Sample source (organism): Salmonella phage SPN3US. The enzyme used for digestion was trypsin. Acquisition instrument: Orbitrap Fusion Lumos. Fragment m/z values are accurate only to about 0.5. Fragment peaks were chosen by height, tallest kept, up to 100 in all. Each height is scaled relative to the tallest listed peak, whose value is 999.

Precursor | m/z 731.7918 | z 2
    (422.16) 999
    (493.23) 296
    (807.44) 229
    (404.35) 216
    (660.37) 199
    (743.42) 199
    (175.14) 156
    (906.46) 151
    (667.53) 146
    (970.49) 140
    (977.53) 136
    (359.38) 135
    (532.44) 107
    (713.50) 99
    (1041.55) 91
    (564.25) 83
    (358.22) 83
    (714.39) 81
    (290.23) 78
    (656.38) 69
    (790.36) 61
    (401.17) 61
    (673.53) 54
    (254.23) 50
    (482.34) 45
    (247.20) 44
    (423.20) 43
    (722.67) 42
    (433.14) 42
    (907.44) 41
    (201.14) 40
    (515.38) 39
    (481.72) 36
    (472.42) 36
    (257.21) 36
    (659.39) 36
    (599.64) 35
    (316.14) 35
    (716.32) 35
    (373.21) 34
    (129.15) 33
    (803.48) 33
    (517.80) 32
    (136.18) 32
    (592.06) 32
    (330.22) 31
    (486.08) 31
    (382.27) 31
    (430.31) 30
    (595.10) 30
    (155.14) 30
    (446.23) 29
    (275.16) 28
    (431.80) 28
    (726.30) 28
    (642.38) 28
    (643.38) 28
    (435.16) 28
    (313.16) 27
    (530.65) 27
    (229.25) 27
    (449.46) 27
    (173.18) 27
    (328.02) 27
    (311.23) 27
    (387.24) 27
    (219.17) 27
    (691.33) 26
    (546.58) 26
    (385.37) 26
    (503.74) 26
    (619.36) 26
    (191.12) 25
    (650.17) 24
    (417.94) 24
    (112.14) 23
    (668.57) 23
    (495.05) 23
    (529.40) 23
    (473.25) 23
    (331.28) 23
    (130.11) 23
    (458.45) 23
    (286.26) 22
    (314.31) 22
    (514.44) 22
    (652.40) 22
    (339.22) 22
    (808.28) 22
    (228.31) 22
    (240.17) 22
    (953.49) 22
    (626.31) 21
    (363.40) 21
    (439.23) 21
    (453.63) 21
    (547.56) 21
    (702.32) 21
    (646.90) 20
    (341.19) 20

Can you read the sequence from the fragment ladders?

In neutral form, the 2+ precursor at m/z 731.7918 has a mass of 1461.569 Da.

For the y series, read from the C-terminus and start from water plus a proton (19.018):
y1 175.14: +156.12 = R
y2 290.23: +115.09 = D
y4 532.44: +242.21 = a mass that would fit E + L/I, or K/Q + N
y5 660.37: +127.93 = K/Q
y6 807.44: +147.07 = tentatively F, or M(+15.99)
y7 970.49: +163.05 = Y
y8 1041.55: +71.06 = A
Last y ion to whole peptide (MH+): 421.03 = an unresolved gap

Here is the b series, read from the N-terminus and starting from a proton (1.007):
b? 112.14: +111.13 = an unresolved gap
b? 275.16: +163.02 = Y
b? 422.16: +147.00 = tentatively F, or M(+15.99)
b? 493.23: +71.07 = A
b? 656.38: +163.15 = Y

Combined: <gap 111.13>Y<gap 147.00>AY<gap 147.07>(K/Q)<gap 242.21>DR. These steps give only the mass of each gap.

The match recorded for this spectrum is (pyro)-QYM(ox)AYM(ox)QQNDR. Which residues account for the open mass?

Gap 111.13 -> (pyro)-Q (111.032)
Gap 147.00 -> M(ox) (147.035)
Gap 147.07 -> M(ox) (147.035)
Gap 242.21 -> QN (242.102)
Whole peptide: calculated 1461.565 Da, measured 1461.569.

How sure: 99%
Fragment ions:
b1: 112.14
immonium Y: 136.18
y1: 175.14
a2: 247.20
b2-H2O: 257.21
b2: 275.16
y2: 290.23
y3-NH3: 387.24
y3 or y6 2+: 404.35
b3: 422.16
b3 13C: 423.20
b4: 493.23
y4: 532.44
y5-H2O: 642.38
b5: 656.38
y5: 660.37
y10-H2O 2+: 667.53
y6-NH3: 790.36
y6: 807.44
y6 13C: 808.28
y7-NH3: 953.49
y7: 970.49
y8: 1041.55